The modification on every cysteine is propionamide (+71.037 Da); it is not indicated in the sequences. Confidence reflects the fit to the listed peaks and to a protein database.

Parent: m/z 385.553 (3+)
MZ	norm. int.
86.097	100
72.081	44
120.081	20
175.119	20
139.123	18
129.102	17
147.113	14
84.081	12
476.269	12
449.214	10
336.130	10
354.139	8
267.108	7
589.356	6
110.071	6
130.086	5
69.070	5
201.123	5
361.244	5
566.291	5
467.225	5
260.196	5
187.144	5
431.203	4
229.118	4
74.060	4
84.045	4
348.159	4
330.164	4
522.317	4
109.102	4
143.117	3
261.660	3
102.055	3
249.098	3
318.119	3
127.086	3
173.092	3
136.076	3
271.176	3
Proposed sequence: EHSLVIDTLK, near certain
Monoisotopic mass: 1153.6343 Da; Protein: Prefoldin subunit 2 (PFDN2, Q9UHV9); Protein positions: 53-62; Protein's organism: Homo sapiens; Measured neutral mass: 1153.637 Da; Specificity: one end was not made by the enzyme
Fragment ions: imm. V (72.081) | y(1)++ (74.060) | imm. E-H2O (84.045) | imm. K-NH3 (84.081) | imm. L/I (86.097) | a(1) (102.055) | imm. H (110.071) | y(1)-H2O (129.102) | y(1)-NH3 (130.086) | y(1) (147.113) | internal SL (201.123) | internal ID (229.118) | b(2)-H2O (249.098) | y(2) (260.196) | b(2) (267.108) | internal IDT (330.164) | b(3)-H2O (336.130) | b(3) (354.139) | y(3) (361.244) | b(4)-H2O (449.214) | b(4) (467.225) | y(4) (476.269) | b(5) (566.291) | y(5) (589.356)

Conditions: Organism: Homo sapiens. Sample details: strain: SH-SY5Y; material: cell lysate tryptic digest (pooled, untreated cells); treatment: tyrosinase conversion; dose: tyrosinase:peptide 1:1. The protein sample was treated with trypsin for digestion. Tandem mass spectra were obtained on Q Exactive.